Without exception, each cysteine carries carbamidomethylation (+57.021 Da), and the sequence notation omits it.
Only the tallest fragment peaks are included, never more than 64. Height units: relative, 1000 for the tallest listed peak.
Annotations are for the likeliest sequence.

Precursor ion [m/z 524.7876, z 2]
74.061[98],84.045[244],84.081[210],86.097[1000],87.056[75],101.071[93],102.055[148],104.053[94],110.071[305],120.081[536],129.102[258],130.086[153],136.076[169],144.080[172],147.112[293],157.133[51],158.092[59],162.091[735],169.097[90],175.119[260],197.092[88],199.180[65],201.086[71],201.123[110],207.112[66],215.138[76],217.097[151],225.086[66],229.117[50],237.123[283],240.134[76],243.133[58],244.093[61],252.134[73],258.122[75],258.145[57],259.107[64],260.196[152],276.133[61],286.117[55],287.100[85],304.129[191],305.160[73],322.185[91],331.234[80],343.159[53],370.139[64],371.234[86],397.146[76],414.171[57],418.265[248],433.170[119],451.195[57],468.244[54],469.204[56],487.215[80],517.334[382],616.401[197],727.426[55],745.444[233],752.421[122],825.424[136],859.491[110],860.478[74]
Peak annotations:
E-H2O immonium: 84.045
K-NH3 immonium: 84.081
L/I immonium: 86.097
N immonium: 87.056
E immonium: 102.055
F immonium: 120.081
y1-H2O: 129.102
y1-NH3: 130.086
y1: 147.112
a1: 162.091
y4-NH3++: 201.123
EV internal: 229.117
VSA-H2O internal: 240.134
NE internal: 244.093
VSA internal: 258.145
y2: 260.196
a2: 276.133
b2-H2O: 286.117
b2-NH3: 287.100
b2: 304.129
y3: 331.234
NEV internal: 343.159
y4: 418.265
b3: 433.170
y5: 517.334
y6: 616.401
y7-H2O: 727.426
y7: 745.444
y8: 859.491
Peptide call: (ac)-FNEVVSALK
Probability correct: 0.80
Measured neutral mass: 1047.561 Da

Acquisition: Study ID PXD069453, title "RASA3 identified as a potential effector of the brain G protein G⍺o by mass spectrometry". This sample is of Mus musculus origin. Recorded for this sample: material: whole brain lysate immunoprecipitate; treatment: anti-Gαo IP, GTPγS; dose: 100 µM nucleotide; extract: gel plug in-gel tryptic digest. The proteins were cleaved with trypsin. The measurements were made on Q Exactive Plus.